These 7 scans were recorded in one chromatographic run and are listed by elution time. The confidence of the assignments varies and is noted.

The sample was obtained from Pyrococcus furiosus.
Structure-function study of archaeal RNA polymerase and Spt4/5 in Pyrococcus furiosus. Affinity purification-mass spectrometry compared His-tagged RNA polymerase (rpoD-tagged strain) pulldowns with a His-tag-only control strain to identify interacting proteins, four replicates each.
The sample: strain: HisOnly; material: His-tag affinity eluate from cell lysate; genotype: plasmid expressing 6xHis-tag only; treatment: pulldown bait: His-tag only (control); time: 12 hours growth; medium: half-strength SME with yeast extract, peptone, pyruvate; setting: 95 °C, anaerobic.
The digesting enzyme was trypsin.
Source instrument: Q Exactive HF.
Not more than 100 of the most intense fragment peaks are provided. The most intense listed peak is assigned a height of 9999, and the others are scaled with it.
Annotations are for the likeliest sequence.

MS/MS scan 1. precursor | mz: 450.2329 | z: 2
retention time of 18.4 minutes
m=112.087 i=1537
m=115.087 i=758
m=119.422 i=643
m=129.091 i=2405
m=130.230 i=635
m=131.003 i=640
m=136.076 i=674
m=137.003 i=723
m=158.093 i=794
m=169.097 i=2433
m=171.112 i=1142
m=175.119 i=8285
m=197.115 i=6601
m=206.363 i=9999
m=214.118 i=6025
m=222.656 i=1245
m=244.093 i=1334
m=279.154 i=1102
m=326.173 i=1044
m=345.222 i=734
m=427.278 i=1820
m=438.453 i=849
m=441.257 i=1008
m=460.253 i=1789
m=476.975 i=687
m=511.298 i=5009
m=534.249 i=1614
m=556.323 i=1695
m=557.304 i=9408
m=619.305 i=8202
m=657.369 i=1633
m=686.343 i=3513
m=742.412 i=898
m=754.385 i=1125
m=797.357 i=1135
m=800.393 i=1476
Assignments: y1 at 175.119, y4 at 460.253, y7 at 800.393, b3 at 326.173, y1-NH3 at 158.093, R-NH3 immonium at 112.087
Rank 1: VEPNGEVR - likely, 65%

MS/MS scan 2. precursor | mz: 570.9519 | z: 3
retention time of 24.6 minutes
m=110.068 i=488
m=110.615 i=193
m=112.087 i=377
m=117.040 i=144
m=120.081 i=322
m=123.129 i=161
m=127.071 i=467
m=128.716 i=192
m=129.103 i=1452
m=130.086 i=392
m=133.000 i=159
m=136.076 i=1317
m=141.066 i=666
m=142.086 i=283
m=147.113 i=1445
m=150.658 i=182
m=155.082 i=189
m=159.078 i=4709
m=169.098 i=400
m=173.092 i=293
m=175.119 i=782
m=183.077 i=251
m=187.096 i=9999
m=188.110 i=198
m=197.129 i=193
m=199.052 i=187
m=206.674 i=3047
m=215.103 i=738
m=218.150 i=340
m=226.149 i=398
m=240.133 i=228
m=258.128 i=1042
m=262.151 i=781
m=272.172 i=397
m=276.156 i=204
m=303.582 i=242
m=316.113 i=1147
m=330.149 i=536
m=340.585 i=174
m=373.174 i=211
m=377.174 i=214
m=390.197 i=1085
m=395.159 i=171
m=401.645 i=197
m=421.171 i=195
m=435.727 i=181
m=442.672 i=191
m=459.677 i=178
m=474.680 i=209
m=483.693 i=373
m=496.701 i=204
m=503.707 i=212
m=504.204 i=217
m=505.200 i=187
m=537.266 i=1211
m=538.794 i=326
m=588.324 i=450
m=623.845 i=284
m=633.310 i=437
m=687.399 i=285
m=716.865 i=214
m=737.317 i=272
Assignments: y1 at 147.113, y2 at 218.150, y6 at 687.399, y9 2+ at 538.794, b2 at 215.103, y1-H2O at 129.103, y1-NH3 at 130.086, b9-NH3 2+ at 504.204, Y immonium at 136.076
Rank 1: DVDAAYM(ox)NKVELQAK - likely, 75%; alternatively DVDSAYMNKVELQAK - long shot, 5%
The fragments do not clearly separate these candidates.

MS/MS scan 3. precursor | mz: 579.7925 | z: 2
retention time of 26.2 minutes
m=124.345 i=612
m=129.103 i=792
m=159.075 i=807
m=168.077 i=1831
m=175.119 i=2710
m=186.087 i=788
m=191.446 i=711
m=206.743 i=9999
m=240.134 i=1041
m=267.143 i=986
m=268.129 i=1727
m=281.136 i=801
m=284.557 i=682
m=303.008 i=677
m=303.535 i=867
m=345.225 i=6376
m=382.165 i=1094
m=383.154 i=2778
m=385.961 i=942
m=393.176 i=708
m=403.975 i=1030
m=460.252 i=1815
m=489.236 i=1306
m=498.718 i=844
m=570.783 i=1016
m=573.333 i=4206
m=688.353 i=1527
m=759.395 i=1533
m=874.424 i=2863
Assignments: -
Rank 1: unassigned

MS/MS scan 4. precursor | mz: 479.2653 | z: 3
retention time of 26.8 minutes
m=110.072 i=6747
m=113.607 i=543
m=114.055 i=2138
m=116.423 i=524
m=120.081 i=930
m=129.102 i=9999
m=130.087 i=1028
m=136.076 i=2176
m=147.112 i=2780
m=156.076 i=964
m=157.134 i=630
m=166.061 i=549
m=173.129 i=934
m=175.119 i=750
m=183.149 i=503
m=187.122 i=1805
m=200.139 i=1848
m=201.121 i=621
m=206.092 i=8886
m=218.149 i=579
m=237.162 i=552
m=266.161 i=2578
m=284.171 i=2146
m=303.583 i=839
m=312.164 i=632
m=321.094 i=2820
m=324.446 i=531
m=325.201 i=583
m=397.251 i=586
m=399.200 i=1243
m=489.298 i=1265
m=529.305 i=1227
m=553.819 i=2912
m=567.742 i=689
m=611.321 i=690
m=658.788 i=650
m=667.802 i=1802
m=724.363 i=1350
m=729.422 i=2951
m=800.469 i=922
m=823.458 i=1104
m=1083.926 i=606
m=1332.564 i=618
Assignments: -
Rank 1: no reliable match

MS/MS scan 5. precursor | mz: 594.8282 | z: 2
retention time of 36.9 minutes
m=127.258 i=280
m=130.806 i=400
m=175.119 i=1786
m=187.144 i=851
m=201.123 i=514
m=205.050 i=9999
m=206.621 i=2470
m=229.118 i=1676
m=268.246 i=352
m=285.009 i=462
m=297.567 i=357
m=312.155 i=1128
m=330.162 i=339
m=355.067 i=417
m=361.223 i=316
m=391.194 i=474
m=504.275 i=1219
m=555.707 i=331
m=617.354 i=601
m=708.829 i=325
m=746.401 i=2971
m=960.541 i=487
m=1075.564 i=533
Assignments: -
Rank 1: unassigned

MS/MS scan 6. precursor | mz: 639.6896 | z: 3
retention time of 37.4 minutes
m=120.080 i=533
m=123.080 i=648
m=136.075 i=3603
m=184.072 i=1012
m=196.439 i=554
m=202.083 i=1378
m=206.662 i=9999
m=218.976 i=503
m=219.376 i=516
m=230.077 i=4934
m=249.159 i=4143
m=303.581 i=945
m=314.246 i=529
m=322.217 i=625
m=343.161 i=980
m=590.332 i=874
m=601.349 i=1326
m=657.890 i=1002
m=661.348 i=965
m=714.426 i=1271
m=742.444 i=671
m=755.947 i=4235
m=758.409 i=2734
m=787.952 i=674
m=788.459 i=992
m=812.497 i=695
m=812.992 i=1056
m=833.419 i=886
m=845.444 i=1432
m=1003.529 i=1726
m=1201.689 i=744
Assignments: -
Rank 1: unknown

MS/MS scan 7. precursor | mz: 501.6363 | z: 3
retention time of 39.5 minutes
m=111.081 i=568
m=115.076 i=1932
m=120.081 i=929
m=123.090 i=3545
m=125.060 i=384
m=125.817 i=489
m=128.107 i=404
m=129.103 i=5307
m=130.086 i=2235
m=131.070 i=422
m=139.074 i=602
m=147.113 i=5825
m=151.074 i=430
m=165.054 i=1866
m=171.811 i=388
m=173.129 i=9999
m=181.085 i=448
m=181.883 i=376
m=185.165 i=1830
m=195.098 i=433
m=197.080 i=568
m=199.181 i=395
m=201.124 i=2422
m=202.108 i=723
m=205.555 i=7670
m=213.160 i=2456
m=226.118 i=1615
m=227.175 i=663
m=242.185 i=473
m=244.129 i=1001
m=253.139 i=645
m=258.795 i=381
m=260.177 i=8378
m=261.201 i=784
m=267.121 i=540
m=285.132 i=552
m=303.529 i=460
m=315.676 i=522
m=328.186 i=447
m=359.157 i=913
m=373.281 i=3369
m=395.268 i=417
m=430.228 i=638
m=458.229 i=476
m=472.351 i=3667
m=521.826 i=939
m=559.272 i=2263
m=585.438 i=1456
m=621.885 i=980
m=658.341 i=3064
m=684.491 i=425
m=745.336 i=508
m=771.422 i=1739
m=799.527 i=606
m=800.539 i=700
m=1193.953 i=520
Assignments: -
Rank 1: not identified